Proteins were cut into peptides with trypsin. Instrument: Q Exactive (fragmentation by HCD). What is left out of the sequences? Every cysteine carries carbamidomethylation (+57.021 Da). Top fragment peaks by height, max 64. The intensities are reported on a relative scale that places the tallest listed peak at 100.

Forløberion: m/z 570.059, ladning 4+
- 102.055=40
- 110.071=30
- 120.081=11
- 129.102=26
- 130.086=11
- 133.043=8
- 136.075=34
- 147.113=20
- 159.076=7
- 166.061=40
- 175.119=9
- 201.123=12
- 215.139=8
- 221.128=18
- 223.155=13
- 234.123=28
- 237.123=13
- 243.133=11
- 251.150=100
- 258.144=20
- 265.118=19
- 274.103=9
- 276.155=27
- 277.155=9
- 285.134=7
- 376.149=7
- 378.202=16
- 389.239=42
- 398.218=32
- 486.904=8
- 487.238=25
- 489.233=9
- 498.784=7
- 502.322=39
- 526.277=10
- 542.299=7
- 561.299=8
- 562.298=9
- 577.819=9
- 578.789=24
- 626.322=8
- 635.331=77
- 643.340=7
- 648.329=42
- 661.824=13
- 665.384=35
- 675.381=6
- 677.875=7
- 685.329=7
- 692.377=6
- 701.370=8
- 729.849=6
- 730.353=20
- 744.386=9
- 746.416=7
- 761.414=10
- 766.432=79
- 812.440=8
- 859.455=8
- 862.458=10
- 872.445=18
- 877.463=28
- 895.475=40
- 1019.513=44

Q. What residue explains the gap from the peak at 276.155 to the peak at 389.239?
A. gap=113.084; residue=leucine or isoleucine (L/I); residue mass=113.084

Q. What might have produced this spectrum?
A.
#1 IHFGATGKLASADIETYLLEK (0.99)

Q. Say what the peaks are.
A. [(147.113, "y1"), (276.155, "y2"), (389.239, "y3"), (502.322, "y4"), (665.384, "y5"), (766.432, "y6"), (895.475, "y7"), (562.298, "y9^2"), (251.150, "b2"), (398.218, "b3"), (526.277, "b5"), (812.440, "b8"), (498.784, "b10^2"), (542.299, "b11^2"), (577.819, "b12^2"), (635.331, "b13^2"), (129.102, "y1-18"), (130.086, "y1-17"), (258.144, "y2-18"), (877.463, "y7-18"), (626.322, "b13-18^2"), (223.155, "a2"), (159.076, "internal TG"), (215.139, "internal IE-28"), (237.123, "internal TY-28"), (243.133, "internal IE"), (265.118, "internal TY"), (274.103, "internal SAD"), (277.155, "internal YL"), (285.134, "internal HF"), (378.202, "internal TYL"), (102.055, "imm E"), (110.071, "imm H"), (120.081, "imm F"), (136.075, "imm Y")]

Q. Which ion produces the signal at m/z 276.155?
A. The peak at m/z 276.155 is y2: the last 2 residues (EK), charge 1+.

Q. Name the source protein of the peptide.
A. Myosin-4 (MYH4, Q9Y623), residues 253 to 273 (shared; other genes: 3).